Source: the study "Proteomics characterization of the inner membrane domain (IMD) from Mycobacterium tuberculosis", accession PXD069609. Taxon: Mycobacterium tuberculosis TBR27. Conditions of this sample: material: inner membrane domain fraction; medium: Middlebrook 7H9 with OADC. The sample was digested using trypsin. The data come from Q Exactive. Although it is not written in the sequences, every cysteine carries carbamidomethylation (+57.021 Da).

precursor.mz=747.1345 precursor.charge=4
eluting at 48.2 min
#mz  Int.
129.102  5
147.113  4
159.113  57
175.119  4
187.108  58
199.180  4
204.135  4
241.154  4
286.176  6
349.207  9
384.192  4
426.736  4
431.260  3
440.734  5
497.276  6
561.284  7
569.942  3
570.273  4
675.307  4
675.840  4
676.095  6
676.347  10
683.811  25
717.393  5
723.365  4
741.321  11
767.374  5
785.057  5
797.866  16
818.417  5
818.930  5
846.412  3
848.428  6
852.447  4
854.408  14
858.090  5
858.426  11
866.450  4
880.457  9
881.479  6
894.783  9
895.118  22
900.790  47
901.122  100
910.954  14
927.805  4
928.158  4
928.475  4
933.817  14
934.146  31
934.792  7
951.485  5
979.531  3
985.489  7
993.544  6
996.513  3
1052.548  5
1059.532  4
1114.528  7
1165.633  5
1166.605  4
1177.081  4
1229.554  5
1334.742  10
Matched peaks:
m/z 147.113: y1+ +K
m/z 349.207: y3+ +TT
m/z 561.284: y5+ +PD
m/z 717.393: y6+ +R
m/z 848.428: y7+ +M
m/z 985.489: y8+ +H
m/z 1114.528: y9+ +E
m/z 1229.554: y10+ +D
m/z 683.811: y11++ +H
m/z 741.321: y12++ +D
m/z 797.866: y13++ +L
m/z 854.408: y14++ +I
m/z 569.942: y14+++
m/z 910.954: y15++ +L
m/z 900.790: y23+++
m/z 675.840: y23++++
m/z 933.817: y24+++ +V
m/z 187.108: b2+ +SV
m/z 286.176: b3+ +V
m/z 881.479: b8+
m/z 1052.548: b10+ +NG
m/z 1165.633: b11+ +L
m/z 129.102: y1-H2O+
m/z 159.113: a2+
m/z 570.273: y14+++ M+1
m/z 676.095: y23++++ M+1
m/z 676.347: y23++++ M+2
m/z 901.122: y23+++ M+1
m/z 934.146: y24+++ M+1
Top candidate: SVVPVRDQNGLLILDHDEHMRPDTTK, 99%
Monoisotopic mass: 2984.5138 Da
Mass error: -1.6 ppm
Share of listed intensity explained: 72%
Bonds covered: 17 of 25
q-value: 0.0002
Protein match: Putative acyltransferase Rv0859 (fadA, O53871)
Organism: Mycobacterium tuberculosis
Measured neutral mass: 2984.509 Da
Residues whose order the peaks leave open: S1-V2, P4-Q8, N9-G10, P22-D23